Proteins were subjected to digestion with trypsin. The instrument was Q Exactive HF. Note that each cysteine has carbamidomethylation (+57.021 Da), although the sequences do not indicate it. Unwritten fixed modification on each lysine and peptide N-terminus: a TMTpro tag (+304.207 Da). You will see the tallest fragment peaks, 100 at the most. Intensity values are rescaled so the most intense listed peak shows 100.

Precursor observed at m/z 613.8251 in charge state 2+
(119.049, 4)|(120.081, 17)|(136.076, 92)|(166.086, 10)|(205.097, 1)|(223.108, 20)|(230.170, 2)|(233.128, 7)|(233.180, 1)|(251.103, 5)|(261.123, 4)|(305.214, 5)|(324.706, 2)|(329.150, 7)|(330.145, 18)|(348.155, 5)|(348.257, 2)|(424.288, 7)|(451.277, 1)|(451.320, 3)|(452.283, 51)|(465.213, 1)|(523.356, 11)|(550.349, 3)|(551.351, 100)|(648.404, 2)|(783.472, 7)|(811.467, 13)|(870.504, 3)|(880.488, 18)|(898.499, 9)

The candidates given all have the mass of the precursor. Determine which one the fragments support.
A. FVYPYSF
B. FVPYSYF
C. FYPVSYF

Candidate B: FVPYSYF. b and y ion matches: 4 for A, 7 for B and 5 for C.

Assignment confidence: 0.99
Labelled peaks: 551.351 = b2; 136.076 = imm(Y); 452.283 = b1; 223.108 = internal YS-CO; 880.488 = b5-H2O; 330.145 = internal PYS-H2O; 120.081 = imm(F); 811.467 = b4; 523.356 = a2; 166.086 = y1; 898.499 = b5; 329.150 = y2; 233.128 = internal PY-CO; 424.288 = a1; 783.472 = a4; 348.155 = internal PYS; 251.103 = internal YS; 305.214 = cleaved tag; 261.123 = internal PY; 870.504 = a5; 648.404 = b3